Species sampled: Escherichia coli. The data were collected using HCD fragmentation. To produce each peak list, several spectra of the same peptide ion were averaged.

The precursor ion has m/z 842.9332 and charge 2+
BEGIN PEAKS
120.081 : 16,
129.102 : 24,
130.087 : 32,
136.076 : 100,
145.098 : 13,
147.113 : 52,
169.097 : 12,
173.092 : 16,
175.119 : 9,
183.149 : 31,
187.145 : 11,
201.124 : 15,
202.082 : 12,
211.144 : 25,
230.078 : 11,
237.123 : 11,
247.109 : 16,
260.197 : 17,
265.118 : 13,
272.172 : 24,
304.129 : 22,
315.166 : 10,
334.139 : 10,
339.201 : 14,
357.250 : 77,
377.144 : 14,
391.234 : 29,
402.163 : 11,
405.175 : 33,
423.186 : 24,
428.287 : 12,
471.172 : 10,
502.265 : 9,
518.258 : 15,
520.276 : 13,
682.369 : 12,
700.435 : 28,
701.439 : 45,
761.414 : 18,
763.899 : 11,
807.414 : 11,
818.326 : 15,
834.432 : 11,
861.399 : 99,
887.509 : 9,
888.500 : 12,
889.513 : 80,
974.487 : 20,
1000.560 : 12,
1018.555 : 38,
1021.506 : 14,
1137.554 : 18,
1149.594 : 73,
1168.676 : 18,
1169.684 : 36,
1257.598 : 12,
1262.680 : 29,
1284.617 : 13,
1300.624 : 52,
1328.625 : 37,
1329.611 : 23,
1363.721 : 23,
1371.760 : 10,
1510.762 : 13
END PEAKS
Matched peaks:
147.11,y1 +K
260.20,y2 +L
357.25,y3 +P
428.29,y4 +A
1018.56,y9
1149.59,y10 +M
1262.68,y11 +L
1363.72,y12 +T
682.37,y12^2
763.90,y13^2 +Y
807.41,y14^2 +S
423.19,b4
1328.63,b12
129.10,y1-H2O
130.09,y1-NH3
304.13,b3-H2O
405.18,b4-H2O
518.26,b5-H2O
1300.62,a12
145.10,int(TA-CO)
169.10,int(AP)
173.09,int(TA)
183.15,int(PL-CO)
211.14,int(PL)
237.12,int(YT-CO)
247.11,int(YT-H2O)
265.12,int(YT)
339.20,int(PQL)
377.14,int(E[+21.9819]PQ)
136.08,immonium Y
1329.61,b12 iso1
Peptide call: ASYTLMEPQLTAPLK and a sodium ion in place of a proton (+21.982 Da), position not fixed by the fragments
Reliability: near certain